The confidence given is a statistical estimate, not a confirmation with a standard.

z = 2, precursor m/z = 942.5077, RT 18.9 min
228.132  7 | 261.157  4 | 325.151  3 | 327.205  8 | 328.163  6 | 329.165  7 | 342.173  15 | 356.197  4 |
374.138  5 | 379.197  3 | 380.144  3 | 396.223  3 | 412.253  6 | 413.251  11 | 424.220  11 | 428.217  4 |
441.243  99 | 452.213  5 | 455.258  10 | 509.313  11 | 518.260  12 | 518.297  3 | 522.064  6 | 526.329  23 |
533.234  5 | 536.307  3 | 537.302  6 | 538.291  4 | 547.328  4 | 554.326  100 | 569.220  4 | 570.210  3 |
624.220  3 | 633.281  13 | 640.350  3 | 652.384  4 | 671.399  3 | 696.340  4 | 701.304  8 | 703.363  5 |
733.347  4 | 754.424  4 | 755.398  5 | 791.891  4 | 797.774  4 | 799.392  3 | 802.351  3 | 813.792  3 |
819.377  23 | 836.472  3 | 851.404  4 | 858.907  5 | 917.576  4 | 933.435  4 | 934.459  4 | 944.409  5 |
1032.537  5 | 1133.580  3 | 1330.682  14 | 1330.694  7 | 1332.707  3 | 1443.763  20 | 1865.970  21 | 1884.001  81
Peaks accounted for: 261.157 y2, 518.260 y4, 633.281 y5, 819.377 y7, 1330.682 y12, 1443.763 y13, 228.132 b2, 342.173 b3, 441.243 b4, 554.326 b5, 802.351 y7-NH3, 325.151 b3-NH3, 424.220 b4-NH3, 536.307 b5-H2O, 537.302 b5-NH3, 413.251 a4, 526.329 a5, 1884.001 p
ID: INNVIPTTVLSVDEQNK [near certain, 99%]
Elemental formula: C81H138N22O29
Mass error: +0.4 ppm
Intensity explained: 66%
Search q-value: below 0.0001
From protein: rRNA biogenesis protein RRP5 (RRP5, Q05022)
Protein positions: 1136-1152
Organism: Saccharomyces cerevisiae
Neutral mass: 1883.001 Da

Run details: Origin (species): Saccharomyces cerevisiae. Recorded for this sample: strain: BY4741; material: isolated vacuoles; genotype: vps35 deletion; time: stationary phase. Digested with trypsin. Source instrument: timsTOF Pro.